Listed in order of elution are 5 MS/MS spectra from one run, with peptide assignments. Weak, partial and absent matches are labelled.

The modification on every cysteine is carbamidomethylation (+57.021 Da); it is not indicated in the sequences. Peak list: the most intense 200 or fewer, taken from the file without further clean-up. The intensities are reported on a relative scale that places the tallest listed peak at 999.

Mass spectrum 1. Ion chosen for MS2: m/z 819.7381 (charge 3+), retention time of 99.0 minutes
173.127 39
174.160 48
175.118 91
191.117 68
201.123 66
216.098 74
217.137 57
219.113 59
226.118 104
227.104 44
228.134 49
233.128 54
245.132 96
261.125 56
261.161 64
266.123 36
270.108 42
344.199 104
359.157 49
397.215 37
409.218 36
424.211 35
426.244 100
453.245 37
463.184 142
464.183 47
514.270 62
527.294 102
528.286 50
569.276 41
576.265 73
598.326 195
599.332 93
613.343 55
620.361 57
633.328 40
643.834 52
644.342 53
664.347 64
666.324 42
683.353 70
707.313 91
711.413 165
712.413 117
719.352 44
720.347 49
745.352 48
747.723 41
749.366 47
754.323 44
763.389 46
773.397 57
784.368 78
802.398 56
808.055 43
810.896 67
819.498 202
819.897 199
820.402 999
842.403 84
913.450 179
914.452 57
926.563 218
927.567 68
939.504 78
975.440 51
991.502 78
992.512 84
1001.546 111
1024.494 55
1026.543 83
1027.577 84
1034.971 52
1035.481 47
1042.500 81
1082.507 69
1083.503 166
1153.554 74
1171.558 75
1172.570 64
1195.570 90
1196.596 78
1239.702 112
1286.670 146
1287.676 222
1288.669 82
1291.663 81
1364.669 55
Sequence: QQ(deam)AIELTQEEPYSDIIATPGPR, probability 0.35; QQAIELTQ(deam)EEPYSDIIATPGPR, probability 0.35; Q(deam)QAIELTQEEPYSDIIATPGPR, probability 0.10; something unlisted, probability 0.20
Localization is not certain.
Matched peaks under the best match: 1287.68 y12 M+1, 598.33 y6, 913.45 b8, 711.41 y7, 1286.67 y12, 712.41 y7 M+1, 527.29 y5, 426.24 y4, 599.33 y6 M+1, 175.12 y1, 1026.54 y10, 1288.67 y12 M+2, 1042.50 b9, 939.50 y9, 1171.56 b10, 1153.55 b10-H2O, 576.27 PYSDI internal, 1172.57 b10 M+1, 914.45 b8 M+1, 1024.49 b9-H2O, 643.83 y12++, 359.16 TQE internal, 409.22 y4-NH3, 424.21 b4-H2O

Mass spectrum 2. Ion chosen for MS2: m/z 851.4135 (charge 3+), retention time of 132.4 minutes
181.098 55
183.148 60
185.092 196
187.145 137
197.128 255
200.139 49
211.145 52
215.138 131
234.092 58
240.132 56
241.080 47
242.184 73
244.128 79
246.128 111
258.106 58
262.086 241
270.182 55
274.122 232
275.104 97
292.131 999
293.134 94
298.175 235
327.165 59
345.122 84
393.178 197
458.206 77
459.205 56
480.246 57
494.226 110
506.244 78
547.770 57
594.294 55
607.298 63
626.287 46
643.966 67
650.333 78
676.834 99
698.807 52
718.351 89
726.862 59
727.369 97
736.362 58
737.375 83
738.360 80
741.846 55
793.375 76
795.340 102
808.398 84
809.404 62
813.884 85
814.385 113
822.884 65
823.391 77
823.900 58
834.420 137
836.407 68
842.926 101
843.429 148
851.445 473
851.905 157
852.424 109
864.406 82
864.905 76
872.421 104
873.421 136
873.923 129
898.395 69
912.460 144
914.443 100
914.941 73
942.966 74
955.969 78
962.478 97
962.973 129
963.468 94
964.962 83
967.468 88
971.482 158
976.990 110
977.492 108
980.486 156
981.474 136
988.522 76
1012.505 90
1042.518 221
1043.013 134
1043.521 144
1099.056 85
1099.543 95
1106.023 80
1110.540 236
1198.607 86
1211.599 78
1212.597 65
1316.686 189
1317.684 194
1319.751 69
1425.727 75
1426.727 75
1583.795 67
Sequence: LTTPTYGDLNHLVSATMSGVTTCL, probability 0.90
Matched peaks: 292.13 y2, 197.13 b2-H2O, 298.18 b3-H2O, 274.12 y2-H2O, 393.18 y3, 843.43 b16++ M+1, 187.15 a2, 834.42 b16-NH3++, 215.14 b2, 494.23 y4, 842.93 b16++, 962.48 b9, 293.13 y2 M+1, 244.13 SGV internal, 1425.73 b13, 1426.73 b13 M+1, 942.97 b18-H2O++, 1583.80 b15, 607.30 b11++

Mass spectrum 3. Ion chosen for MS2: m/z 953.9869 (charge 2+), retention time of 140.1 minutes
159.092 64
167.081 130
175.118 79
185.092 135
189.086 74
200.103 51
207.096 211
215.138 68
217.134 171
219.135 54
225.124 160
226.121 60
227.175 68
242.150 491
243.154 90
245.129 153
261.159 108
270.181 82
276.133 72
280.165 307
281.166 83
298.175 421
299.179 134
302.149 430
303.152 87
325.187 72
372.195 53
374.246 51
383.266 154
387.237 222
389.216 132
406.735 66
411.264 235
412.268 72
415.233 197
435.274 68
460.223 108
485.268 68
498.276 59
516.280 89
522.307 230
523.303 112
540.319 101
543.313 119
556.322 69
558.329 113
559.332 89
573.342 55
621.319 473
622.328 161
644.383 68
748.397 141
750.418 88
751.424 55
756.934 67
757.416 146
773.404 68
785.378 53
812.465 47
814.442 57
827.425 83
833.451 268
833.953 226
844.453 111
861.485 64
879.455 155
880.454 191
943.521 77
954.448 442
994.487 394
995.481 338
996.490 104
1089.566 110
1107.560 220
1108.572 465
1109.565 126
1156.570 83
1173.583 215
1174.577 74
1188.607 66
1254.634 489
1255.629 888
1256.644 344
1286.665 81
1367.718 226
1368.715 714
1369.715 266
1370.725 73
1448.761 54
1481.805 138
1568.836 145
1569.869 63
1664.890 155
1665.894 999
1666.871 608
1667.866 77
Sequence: QFLLAAEAVDDIPFGITS, probability 0.90
Matched peaks: 621.32 y6, 1173.58 b11, 207.10 y2, 622.33 y6 M+1, 389.22 b3, 844.45 b8, 827.43 b8-NH3, 1156.57 b11-NH3, 1286.67 b12, 943.52 b9, 1174.58 b11 M+1, 189.09 y2-H2O, 276.13 b2, 556.32 b5-NH3, 485.27 b4-NH3, 644.38 b6, 773.40 b7, 573.34 b5, 372.20 b3-NH3

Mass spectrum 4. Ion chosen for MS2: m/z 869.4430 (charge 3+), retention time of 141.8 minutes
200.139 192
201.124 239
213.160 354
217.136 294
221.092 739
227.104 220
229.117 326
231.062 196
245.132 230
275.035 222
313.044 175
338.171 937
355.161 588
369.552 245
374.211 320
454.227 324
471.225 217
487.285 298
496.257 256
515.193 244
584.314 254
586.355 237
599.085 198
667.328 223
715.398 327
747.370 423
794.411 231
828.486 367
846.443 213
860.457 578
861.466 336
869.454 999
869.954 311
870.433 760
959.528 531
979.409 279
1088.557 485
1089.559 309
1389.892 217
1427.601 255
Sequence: LMEPIYLVEIQCPEQVVGGIYGV, probability 0.90
Matched peaks: 338.17 y3, 355.16 PEQ internal, 860.46 b7, 959.53 b8, 1088.56 b9, 747.37 b6, 861.47 b7 M+1, 715.40 PIYLVE internal, 454.23 PEQV internal, 1089.56 b9 M+1, 217.14 a2, 584.31 b5, 515.19 QCPE internal, 586.36 PIYLV internal, 245.13 b2, 471.23 b4

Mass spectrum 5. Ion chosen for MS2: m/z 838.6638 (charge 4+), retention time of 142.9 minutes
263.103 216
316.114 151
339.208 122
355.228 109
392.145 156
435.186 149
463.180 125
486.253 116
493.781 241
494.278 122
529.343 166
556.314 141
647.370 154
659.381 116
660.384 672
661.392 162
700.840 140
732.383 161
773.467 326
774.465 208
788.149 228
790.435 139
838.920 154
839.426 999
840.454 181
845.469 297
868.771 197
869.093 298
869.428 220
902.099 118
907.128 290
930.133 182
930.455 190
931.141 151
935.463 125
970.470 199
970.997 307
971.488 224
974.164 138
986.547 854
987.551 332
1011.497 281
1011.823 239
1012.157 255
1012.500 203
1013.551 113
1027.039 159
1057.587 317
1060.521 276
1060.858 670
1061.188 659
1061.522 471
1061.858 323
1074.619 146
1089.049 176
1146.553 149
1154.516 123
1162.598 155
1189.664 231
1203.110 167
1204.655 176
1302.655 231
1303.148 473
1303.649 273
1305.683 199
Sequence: TAFDEAIAELDTLNEESYKDSTLIMQLLR with a sodium ion in place of a proton (+21.982 Da) (unlocalised), probability 0.40; something unlisted, probability 0.60
Matched peaks: 660.38 y5, 1060.86 y27+++ M+1, 1061.19 y27+++ M+2, 1303.15 y22++ M+1, 1061.52 y27+++ M+3, 773.47 y6, 1057.59 y9-NH3, 1011.50 y26+++, 1060.52 y27+++, 1303.65 y22++ M+2, 1012.16 y26+++ M+2, 1011.82 y26+++ M+1, 1189.66 y10, 1302.66 y22++, 774.47 y6 M+1, 1012.50 y26+++ M+3, 868.77 y22+++, 930.13 y24+++, 840.45 y14-NH3++, 529.34 y4, 661.39 y5 M+1, 1027.04 y17++, 392.15 FDE internal, 316.11 DEA internal, 435.19 b4, 1074.62 y9, 463.18 AFDE internal, 659.38 y11++

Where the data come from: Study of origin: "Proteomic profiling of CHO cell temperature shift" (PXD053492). Species: Cricetulus griseus. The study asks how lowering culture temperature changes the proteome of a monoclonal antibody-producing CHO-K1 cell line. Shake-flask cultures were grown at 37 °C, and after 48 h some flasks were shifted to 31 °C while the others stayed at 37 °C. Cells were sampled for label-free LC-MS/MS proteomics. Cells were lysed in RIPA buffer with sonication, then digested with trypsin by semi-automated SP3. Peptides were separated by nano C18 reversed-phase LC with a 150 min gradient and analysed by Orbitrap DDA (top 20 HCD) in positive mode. The sample: strain: CHO-K1 (monoclonal antibody producing); material: cells; medium: SFM-II; treatment: temperature shift to 31 °C. Enzymatic digestion was performed using trypsin. Spectra were acquired by HCD fragmentation; the instrument was Orbitrap Eclipse.